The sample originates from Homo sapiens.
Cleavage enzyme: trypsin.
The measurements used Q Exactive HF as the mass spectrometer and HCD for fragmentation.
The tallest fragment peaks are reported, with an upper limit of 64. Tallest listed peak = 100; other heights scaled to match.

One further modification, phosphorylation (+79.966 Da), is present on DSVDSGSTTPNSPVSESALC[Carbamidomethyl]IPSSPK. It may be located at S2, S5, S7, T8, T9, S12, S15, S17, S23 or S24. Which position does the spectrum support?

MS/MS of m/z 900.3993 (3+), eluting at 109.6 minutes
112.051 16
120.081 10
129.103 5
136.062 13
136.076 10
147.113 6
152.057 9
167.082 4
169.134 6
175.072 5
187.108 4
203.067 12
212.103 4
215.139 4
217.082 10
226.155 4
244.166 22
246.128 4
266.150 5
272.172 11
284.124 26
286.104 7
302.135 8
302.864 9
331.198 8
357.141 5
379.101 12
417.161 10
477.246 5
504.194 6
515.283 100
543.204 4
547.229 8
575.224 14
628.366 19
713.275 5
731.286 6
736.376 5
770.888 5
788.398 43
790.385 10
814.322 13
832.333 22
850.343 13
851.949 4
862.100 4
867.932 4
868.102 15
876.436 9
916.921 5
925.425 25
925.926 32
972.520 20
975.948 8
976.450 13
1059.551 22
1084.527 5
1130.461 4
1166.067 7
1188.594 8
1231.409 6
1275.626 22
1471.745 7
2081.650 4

It is on S12, making the peptide DSVDSGSTTPNS[Phospho]PVSESALC[Carbamidomethyl]IPSSPK. The fragment evidence, b9 at 850.343 and y17++ at 925.425, agrees with S12 but not with T9. The site that agrees with y14++ at 736.376, y12 at 1275.626 and y14 at 1471.745 is S12 and not S15. Fits S12, not T8: b9 at 850.343, y17++ at 925.425 and y18++ at 975.948.

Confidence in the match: 0.99
Peak annotations: y1-H2O 129.103; y1 147.113; a2 175.072; internal SV 187.108; b2 203.067; internal PN 212.103; internal SE 217.082; y2-H2O 226.155; y2 244.166; b3-H2O 284.124; b3 302.135; y3 331.198; internal PNS[Phospho] 379.101; b4 417.161; b5 504.194; y5 515.283; b6-H2O 543.204; internal PNS[Phospho]PV 575.224; y6 628.366; b8-H2O 731.286; y14++ 736.376; y15-H3PO4++ 770.888; y7 788.398; b9-H2O 832.333; b9 850.343; y17-H3PO4++ 876.436; y17++ 925.425; y17++ iso1 925.926; y9 972.520; y18++ 975.948; y18++ iso1 976.450; y10 1059.551; b12-H3PO4 1130.461; y11 1188.594; y12 1275.626; y14 1471.745